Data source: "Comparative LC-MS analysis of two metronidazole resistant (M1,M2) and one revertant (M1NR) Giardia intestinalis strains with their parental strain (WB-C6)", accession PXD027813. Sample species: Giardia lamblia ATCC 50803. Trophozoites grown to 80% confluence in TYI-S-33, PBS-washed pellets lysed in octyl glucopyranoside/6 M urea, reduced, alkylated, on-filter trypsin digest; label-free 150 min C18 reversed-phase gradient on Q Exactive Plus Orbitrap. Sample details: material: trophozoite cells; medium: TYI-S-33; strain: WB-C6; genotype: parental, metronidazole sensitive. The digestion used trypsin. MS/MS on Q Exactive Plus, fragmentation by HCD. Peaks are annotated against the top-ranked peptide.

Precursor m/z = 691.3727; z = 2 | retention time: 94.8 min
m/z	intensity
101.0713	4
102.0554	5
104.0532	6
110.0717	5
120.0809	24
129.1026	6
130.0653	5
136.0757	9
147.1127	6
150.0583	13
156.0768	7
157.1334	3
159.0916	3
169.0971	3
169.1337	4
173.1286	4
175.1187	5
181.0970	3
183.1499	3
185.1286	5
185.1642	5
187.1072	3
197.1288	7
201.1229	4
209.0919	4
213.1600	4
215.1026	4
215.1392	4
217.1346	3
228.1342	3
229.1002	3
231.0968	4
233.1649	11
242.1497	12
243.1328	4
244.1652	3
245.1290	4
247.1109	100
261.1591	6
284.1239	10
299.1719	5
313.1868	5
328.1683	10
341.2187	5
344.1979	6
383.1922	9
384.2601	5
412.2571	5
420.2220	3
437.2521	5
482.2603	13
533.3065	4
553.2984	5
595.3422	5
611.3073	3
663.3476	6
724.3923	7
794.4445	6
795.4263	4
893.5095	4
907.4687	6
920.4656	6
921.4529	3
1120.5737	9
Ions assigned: 150.06 -> y1 +M; 247.11 -> y2 +P; 242.15 -> b3 +AGI; 341.22 -> b4 +V; 412.26 -> b5 +A; 794.44 -> b9; 893.51 -> b10 +V; 229.10 -> y2-H2O; 101.07 -> a2; 384.26 -> a5; 284.12 -> int(PAD); 383.19 -> int(PADV); 482.26 -> int(PADVV); 595.34 -> int(PADVVI); 102.06 -> immonium E; 104.05 -> immonium M
Assignment: AGIVAPADVVIEPM (high, 99%)
Formula: C62H104N14O19S
Calculated monoisotopic mass: 1380.7323 Da
Precursor mass error: -1.0 ppm
Share of listed intensity explained: 44%
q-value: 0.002
Taxon: Giardia intestinalis
Neutral mass: 1380.731 Da
Residues the ladder does not order: A1-I3, P6-V9, I11-E12